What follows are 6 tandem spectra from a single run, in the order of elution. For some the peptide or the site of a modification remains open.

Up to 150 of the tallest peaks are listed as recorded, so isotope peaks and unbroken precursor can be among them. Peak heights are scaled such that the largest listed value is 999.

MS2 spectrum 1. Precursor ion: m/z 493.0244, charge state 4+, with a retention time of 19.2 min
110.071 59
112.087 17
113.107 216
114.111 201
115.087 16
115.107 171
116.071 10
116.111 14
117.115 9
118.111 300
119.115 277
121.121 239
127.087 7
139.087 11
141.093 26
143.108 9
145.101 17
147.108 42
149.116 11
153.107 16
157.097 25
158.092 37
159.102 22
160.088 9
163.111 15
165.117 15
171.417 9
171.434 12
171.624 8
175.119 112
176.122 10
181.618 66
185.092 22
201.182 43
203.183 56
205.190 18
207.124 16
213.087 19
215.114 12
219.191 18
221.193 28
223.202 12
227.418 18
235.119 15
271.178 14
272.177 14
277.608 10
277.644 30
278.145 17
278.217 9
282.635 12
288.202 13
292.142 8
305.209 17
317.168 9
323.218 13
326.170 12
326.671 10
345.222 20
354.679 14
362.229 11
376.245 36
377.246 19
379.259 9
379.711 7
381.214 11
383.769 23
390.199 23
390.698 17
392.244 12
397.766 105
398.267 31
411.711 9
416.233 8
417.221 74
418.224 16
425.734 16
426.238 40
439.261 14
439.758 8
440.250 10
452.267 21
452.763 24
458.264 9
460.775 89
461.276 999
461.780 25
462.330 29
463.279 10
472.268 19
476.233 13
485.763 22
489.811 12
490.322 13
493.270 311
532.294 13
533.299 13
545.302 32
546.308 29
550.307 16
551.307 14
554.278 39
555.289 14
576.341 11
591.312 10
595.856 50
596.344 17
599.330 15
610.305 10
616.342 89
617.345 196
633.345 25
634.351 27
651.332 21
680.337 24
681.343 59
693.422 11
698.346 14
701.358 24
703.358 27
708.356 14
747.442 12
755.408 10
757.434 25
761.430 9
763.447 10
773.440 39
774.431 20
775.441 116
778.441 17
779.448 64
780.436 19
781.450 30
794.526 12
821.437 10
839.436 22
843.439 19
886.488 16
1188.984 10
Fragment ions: 118.111 [reporter], 119.115 [reporter], 121.121 [reporter], 113.107 [reporter], 114.111 [reporter], 115.107 [reporter], 175.119 [y1], 397.766 [b2++], 417.221 [y4], 110.071 [imm. H], 595.856 [b6++], 554.278 [y5], 158.092 [y1-NH3], 398.267 [b2++ iso1], 277.644 [y5++], 390.199 [y8++], 651.332 [y6], 112.087 [imm. R-NH3], 390.698 [y8++ iso1], 278.145 [y5++ iso1], 418.224 [y4 iso1], 116.111 [reporter], 708.356 [y7], 354.679 [y7++], 489.811 [b4++], 326.170 [y6++], 215.114 [y2-NH3], 794.526 [b2], 362.229 [b1], 326.671 [y6++ iso1], 176.122 [y1 iso1], 117.115 [reporter]
Possible identities: {"[iTRAQ8plex]-GK[iTRAQ8plex]PSPDAGPHGQGR": "firm"}
Calculated monoisotopic mass: 1968.0751 Da | Precursor error: -3.3 ppm | Organism: Capra hircus | Measured neutral mass: 1968.068 Da | Order taken from the database: P3-S4, P5-D6, G11-G13

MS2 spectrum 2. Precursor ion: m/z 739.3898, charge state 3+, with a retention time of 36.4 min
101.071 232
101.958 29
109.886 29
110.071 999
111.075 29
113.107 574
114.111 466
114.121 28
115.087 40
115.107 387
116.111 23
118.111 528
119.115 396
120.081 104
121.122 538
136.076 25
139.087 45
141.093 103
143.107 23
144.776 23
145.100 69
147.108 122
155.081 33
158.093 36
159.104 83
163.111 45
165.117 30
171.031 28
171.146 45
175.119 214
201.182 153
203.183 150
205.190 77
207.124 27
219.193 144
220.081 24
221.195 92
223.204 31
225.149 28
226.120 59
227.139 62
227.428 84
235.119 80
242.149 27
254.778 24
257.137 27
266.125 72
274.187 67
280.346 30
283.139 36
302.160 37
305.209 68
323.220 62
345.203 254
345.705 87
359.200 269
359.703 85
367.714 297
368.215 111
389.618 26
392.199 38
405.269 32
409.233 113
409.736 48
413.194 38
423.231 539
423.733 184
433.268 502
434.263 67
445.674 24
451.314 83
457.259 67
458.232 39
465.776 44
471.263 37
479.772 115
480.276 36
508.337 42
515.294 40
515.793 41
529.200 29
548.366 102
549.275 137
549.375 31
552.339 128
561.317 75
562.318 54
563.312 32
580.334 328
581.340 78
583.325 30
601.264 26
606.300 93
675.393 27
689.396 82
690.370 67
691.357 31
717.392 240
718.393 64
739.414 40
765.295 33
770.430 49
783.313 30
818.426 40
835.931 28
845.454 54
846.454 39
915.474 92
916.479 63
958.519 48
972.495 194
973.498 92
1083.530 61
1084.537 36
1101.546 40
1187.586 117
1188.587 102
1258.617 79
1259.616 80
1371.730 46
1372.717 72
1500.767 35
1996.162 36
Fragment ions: 110.071 [imm. H], 113.107 [reporter], 423.231 [b4++], 121.122 [reporter], 118.111 [reporter], 433.268 [b1], 114.111 [reporter], 119.115 [reporter], 115.107 [reporter], 580.334 [b2], 359.200 [b3++], 717.392 [b3], 101.071 [imm. Q], 175.119 [y1], 972.495 [y8], 423.733 [b4++ iso1], 552.339 [a2], 1187.586 [y10], 479.772 [b5++], 1188.587 [y10 iso1], 973.498 [y8 iso1], 915.474 [y7], 359.703 [b3++ iso1], 689.396 [a3], 1259.616 [y11 iso1], 1258.617 [y11], 581.340 [b2 iso1], 561.317 [y4], 266.125 [int(HQ)], 690.370 [y5], 274.187 [y2], 718.393 [b3 iso1], 916.479 [y7 iso1], 1083.530 [y9-NH3], 226.120 [int(PQ)], 562.318 [y4 iso1], 845.454 [b4], 1371.730 [y12], 515.793 [b6++ iso1], 818.426 [y6], 515.294 [b6++], 458.232 [y7++], 846.454 [b4 iso1], 413.194 [int(FHQ)], 471.263 [b5-NH3++], 1084.537 [y9-NH3 iso1], 480.276 [b5++ iso1], 283.139 [int(QGP)], 158.093 [y1-NH3], 155.081 [int(GP)], 563.312 [b2-NH3], 405.269 [a1], 691.357 [b10-NH3++], 111.075 [imm. H iso1], 114.121 [reporter], 242.149 [int(QL)], 116.111 [reporter]
Possible identities: {"[iTRAQ8plex]-QFHQLASQGPQEC[Propionamide]LVR": "fair"}
Measured neutral mass: 2215.148 Da

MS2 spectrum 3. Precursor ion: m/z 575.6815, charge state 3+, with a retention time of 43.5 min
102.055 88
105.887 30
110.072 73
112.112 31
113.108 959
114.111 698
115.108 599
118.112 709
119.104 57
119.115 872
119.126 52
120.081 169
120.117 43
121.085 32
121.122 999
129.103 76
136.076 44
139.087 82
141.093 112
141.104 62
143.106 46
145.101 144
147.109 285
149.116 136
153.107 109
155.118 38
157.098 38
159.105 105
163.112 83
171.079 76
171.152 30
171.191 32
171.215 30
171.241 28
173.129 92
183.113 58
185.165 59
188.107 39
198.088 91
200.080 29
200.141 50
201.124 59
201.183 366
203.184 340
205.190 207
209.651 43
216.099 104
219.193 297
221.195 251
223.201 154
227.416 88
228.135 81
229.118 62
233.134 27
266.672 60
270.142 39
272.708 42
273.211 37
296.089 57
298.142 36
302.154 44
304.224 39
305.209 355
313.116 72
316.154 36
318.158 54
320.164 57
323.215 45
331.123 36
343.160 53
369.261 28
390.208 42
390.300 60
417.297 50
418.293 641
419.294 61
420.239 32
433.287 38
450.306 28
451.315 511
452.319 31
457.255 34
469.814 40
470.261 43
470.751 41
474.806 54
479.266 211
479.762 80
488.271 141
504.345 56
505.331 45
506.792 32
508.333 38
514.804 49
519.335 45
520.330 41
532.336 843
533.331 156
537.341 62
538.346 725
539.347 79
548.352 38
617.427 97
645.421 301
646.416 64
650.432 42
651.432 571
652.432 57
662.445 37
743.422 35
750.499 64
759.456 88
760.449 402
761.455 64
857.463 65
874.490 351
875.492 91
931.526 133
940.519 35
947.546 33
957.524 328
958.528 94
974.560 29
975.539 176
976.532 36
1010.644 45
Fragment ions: 121.122 [reporter], 113.108 [reporter], 119.115 [reporter], 532.336 [b2], 538.346 [y2], 118.112 [reporter], 114.111 [reporter], 418.293 [b1], 115.108 [reporter], 651.432 [y3], 451.315 [y1], 760.449 [b4], 305.209 [tag ion], 874.490 [b5], 957.524 [b6-H2O], 645.421 [b3], 975.539 [b6], 216.099 [int(NT)], 617.427 [a3], 958.528 [b6-H2O iso1], 173.129 [int(TV-CO)], 198.088 [int(NT-H2O)], 875.492 [b5 iso1], 228.135 [int(NL)], 539.347 [y2 iso1], 857.463 [b5-NH3], 750.499 [y4], 761.455 [b4 iso1], 229.118 [int(LN[Deamidated])], 419.294 [b1 iso1], 390.300 [a1], 201.124 [int(TV)], 183.113 [int(TV-H2O)], 652.432 [y3 iso1], 119.104 [reporter], 504.345 [a2], 343.160 [int(NLN[Deamidated])], 120.117 [reporter], 520.330 [y2-H2O], 331.123 [int(N[Deamidated]NT)], 743.422 [b4-NH3], 947.546 [a6], 452.319 [y1 iso1]
Possible identities: {"[iTRAQ8plex]-LNLN[Deamidated]NTVLSK[iTRAQ8plex]": "good", "[iTRAQ8plex]-LNLNN[Deamidated]TVLSK[iTRAQ8plex]": "speculative"}
Same sequence; the site is what is uncertain.
Calculated monoisotopic mass: 1724.0294 Da | Precursor error: -3.9 ppm | Organism: Capra hircus | Measured neutral mass: 1724.023 Da | Order taken from the database: none

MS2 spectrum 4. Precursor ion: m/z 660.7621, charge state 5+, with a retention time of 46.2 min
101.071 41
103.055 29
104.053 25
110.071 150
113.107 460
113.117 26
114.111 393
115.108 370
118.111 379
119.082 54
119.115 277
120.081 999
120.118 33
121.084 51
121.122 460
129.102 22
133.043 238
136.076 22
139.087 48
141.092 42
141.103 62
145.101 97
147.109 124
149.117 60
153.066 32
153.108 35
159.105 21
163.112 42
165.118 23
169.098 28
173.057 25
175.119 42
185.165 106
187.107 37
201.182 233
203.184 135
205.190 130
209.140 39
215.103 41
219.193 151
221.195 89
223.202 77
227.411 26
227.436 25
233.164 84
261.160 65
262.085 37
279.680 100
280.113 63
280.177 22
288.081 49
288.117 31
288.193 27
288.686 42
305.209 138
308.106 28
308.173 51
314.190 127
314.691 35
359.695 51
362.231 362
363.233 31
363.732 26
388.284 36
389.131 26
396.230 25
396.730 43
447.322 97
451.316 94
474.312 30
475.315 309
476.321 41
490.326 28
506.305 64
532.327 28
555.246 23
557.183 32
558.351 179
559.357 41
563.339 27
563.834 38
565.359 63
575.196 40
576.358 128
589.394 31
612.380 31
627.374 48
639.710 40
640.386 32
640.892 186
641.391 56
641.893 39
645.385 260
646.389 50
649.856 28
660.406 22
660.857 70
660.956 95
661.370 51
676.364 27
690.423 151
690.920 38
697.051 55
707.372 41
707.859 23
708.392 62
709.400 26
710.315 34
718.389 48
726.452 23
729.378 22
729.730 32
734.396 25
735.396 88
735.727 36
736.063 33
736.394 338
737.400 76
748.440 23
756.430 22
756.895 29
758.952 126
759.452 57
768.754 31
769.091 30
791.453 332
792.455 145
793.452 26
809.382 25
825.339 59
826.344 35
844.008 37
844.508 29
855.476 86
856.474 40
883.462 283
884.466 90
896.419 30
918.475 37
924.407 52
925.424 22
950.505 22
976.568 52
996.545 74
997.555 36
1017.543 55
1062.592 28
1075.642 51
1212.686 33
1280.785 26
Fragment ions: 121.122 [reporter], 113.107 [reporter], 114.111 [reporter], 118.111 [reporter], 115.108 [reporter], 362.231 [b1], 736.394 [b4], 791.453 [y4], 475.315 [b2], 883.462 [b5], 119.115 [reporter], 133.043 [imm. C(cam)], 640.892 [y6++], 558.351 [b3-H2O], 690.423 [y7++], 110.071 [imm. H], 792.455 [y4 iso1], 305.209 [tag ion], 576.358 [b3], 758.952 [y8++], 447.322 [a2], 451.316 [y1], 884.466 [b5 iso1], 735.396 [y15+++], 233.164 [int(FL-CO)], 737.400 [b4 iso1], 996.545 [b6], 261.160 [int(FL)], 506.305 [y8+++], 280.113 [int(C[Carbamidomethyl]F-CO)], 565.359 [y2], 759.452 [y8++ iso1], 641.391 [y6++ iso1], 697.051 [y14+++], 308.173 [int(GLH)], 288.081 [int(DGD)], 718.389 [b4-H2O], 396.730 [y4++ iso1], 215.103 [int(VD)], 559.357 [b3-H2O iso1], 476.321 [b2 iso1], 639.710 [y12+++], 641.893 [y6++ iso2], 690.920 [y7++ iso1], 844.008 [y10++], 187.107 [int(VD-CO)], 262.085 [int(TC[Carbamidomethyl])], 735.727 [y15+++ iso1], 997.555 [b6 iso1], 120.118 [reporter], 736.063 [y15+++ iso2], 288.117 [int(TEG)], 612.380 [y5++], 589.394 [int(VGK[iTRAQ8plex])], 363.233 [b1 iso1], 844.508 [y10++ iso1], 308.106 [int(C[Carbamidomethyl]F)], 490.326 [int(GK[iTRAQ8plex])], 389.131 [int(DGDT)], 1280.785 [y6], 113.117 [reporter], 793.452 [y4 iso2], 173.057 [int(DG)], 396.230 [y4++], 726.452 [int(HVGK[iTRAQ8plex])]
Possible identities: {"[iTRAQ8plex]-GITC[Carbamidomethyl]FLVDGDTEGLHVGK[iTRAQ8plex]PENK[iTRAQ8plex] via the M+1 peak": "firm"}
Calculated monoisotopic mass: 3297.7795 Da | Measured neutral mass: 3298.774 Da (M+1 peak) | Order taken from the database: G9-D10, T11-E12, G13-L14, P19-E20

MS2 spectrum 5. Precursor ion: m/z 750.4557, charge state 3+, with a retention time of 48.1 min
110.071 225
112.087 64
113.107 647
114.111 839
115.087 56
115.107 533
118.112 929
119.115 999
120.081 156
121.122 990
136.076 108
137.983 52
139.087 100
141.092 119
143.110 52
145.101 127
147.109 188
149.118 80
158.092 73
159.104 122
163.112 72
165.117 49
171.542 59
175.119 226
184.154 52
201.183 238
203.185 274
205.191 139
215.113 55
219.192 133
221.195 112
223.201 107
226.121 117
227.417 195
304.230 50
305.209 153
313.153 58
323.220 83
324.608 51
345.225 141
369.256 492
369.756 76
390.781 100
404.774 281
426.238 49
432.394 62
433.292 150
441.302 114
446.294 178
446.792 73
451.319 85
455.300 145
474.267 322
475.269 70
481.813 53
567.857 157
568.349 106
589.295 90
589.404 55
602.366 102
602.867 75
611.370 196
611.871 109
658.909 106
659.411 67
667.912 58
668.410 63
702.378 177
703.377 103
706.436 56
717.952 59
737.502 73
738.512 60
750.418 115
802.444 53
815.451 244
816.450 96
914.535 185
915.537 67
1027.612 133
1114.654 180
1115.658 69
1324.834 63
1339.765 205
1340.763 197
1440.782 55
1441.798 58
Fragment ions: 119.115 [reporter], 121.122 [reporter], 118.112 [reporter], 114.111 [reporter], 113.107 [reporter], 115.107 [reporter], 369.256 [b1++], 474.267 [y4], 404.774 [b2++], 815.451 [y7], 175.119 [y1], 1339.765 [y12], 1340.763 [y12 iso1], 611.370 [b6++], 914.535 [y8], 1114.654 [y10], 446.294 [b3-H2O++], 702.378 [y6], 567.857 [b5++], 305.209 [tag ion], 455.300 [b3++], 345.225 [y3], 1027.612 [y9], 611.871 [b6++ iso1], 658.909 [b7-H2O++], 703.377 [y6 iso1], 602.366 [b6-H2O++], 816.450 [y7 iso1], 589.295 [y5], 369.756 [b1++ iso1], 602.867 [b6-H2O++ iso1], 446.792 [b3-H2O++ iso1], 737.502 [b1], 158.092 [y1-NH3], 475.269 [y4 iso1], 1115.658 [y10 iso1], 659.411 [b7-H2O++ iso1], 915.537 [y8 iso1], 112.087 [imm. R-NH3], 668.410 [b7++ iso1], 667.912 [b7++], 1441.798 [y13 iso1], 1440.782 [y13], 215.113 [y2-NH3]
Possible identities: {"[iTRAQ8plex]-K[iTRAQ8plex]ATPQSLVILDELGR via the M+1 peak": "firm"}
Calculated monoisotopic mass: 2247.3412 Da | Measured neutral mass: 2248.345 Da (M+1 peak) | Order taken from the database: P4-Q5, L13-G14

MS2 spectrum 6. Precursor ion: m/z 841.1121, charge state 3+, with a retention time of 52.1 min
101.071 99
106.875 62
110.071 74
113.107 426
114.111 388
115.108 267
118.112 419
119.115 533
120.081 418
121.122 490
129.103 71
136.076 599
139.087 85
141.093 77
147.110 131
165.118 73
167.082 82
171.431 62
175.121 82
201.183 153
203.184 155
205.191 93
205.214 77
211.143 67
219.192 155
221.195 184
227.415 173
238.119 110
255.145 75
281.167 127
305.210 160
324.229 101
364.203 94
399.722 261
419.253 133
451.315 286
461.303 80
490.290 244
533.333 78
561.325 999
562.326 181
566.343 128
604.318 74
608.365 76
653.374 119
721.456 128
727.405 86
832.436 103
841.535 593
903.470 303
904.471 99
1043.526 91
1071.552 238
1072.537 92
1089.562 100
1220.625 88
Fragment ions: 561.325 [b3], 136.076 [imm. Y], 119.115 [reporter], 121.122 [reporter], 113.107 [reporter], 118.112 [reporter], 114.111 [reporter], 903.470 [b6], 451.315 [y1], 115.108 [reporter], 490.290 [b2], 1071.552 [b8-H2O], 562.326 [b3 iso1], 305.210 [tag ion], 419.253 [b1], 566.343 [y2], 653.374 [y3], 1089.562 [b8], 101.071 [imm. Q], 904.471 [b6 iso1], 1072.537 [b8-NH3], 1043.526 [y6], 533.333 [a3]
Possible identities: {"[iTRAQ8plex]-NAAPC[Propionamide]AVSYLLFDQSDK[iTRAQ8plex]": "fair"}
Measured neutral mass: 2520.314 Da

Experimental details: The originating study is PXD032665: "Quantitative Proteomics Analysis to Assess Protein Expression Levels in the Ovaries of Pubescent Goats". The origin of the sample is Capra hircus. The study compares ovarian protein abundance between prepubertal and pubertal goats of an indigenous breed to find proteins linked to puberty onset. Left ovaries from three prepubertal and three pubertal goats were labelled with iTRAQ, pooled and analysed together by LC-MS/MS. Sample details: strain: Anhui white goat; material: ovary; itraq mix: prepubertal and pubertal ovaries. Enzyme: trypsin. What were the spectra measured on? Q Exactive HF.